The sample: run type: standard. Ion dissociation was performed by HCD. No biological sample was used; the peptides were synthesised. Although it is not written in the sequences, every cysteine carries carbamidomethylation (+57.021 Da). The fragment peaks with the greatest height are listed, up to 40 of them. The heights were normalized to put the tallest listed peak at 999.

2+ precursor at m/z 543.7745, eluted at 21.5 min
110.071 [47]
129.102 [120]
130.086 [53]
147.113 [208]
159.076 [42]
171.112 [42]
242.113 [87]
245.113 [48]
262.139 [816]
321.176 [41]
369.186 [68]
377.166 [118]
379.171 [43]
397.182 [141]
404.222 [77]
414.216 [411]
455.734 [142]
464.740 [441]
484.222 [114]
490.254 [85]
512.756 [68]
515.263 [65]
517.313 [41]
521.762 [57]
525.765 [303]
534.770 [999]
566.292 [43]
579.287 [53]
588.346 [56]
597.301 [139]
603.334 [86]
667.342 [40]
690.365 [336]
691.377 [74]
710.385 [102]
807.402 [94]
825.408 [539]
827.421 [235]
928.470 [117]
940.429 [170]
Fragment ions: 110.07 imm(H), 129.10 y1-H2O, 130.09 y1-NH3, 147.11 y1, 159.08 b2, 242.11 b3-H2O, 245.11 y2-NH3, 262.14 y2, 369.19 a4, 377.17 y3, 379.17 b4-H2O, 397.18 b4, 414.22 y7²⁺, 455.73 y8-H2O²⁺, 464.74 y8²⁺, 490.25 y4, 515.26 y9²⁺, 534.77 p-H2O²⁺, 579.29 b6-H2O, 597.30 b6, 603.33 y5, 690.37 y6, 710.39 b7, 807.40 b8-H2O, 825.41 b8, 827.42 y7, 928.47 y8, 940.43 b9
Candidates:
1. GTTHSLLDDK, 99%
Calculated mass: 1085.5353 Da | Matched intensity: 86% | Bond coverage: 9 of 9